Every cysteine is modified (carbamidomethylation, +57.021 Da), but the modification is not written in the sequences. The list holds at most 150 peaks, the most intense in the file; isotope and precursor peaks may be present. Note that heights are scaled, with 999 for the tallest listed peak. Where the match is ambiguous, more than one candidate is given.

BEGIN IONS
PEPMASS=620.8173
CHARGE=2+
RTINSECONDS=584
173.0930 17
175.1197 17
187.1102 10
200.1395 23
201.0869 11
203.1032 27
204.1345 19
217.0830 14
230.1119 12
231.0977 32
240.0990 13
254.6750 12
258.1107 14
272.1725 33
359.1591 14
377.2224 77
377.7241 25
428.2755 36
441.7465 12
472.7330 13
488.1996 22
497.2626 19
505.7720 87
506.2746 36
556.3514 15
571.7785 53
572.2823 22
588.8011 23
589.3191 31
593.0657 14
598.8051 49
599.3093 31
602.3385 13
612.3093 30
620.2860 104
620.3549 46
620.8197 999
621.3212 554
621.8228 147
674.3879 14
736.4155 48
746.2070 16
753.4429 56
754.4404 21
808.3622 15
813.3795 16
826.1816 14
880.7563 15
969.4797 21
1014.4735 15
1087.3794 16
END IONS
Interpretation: TEQEPVERPR, probability 0.99
Modifications: none | Elemental formula: C51H85N17O19 | Mass error: -0.6 ppm | Explained intensity: 79% | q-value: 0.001 | From protein: DNA-directed RNA polymerases II and V subunit 6B-like (LOC104215280, A0A1U7V586) | Protein positions: 49-58
Assignments: 175.1197 = y1+ | 203.1032 = a2+ | 231.0977 = b2+ | 240.0990 = int EQ-H2O | 258.1107 = int EQ | 272.1725 = y2+ | 359.1591 = b3+ | 377.2224 = y6++ | 377.7241 = y6++ 13C | 428.2755 = y3+ | 441.7465 = y7++ | 488.1996 = b4+ | 497.2626 = y8-NH3++ | 505.7720 = y8++ | 506.2746 = y8++ 13C | 612.3093 = precursor-NH3++ | 620.8197 = precursor++ | 621.3212 = precursor++ 13C | 621.8228 = precursor++ 13C2 | 736.4155 = y6-NH3+ | 753.4429 = y6+ | 754.4404 = y6+ 13C | 813.3795 = b7+ | 969.4797 = b8+

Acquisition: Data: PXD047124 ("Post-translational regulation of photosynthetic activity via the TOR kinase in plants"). The origin of the sample is Nicotiana benthamiana. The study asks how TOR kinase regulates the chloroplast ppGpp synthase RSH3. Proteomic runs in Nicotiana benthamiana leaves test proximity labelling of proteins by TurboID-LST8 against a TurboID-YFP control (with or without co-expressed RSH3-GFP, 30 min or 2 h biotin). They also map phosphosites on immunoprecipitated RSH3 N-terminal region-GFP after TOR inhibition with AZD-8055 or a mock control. Peptides were produced with trypsin as the protease. Precursors were fragmented using HCD; instrument: Q Exactive.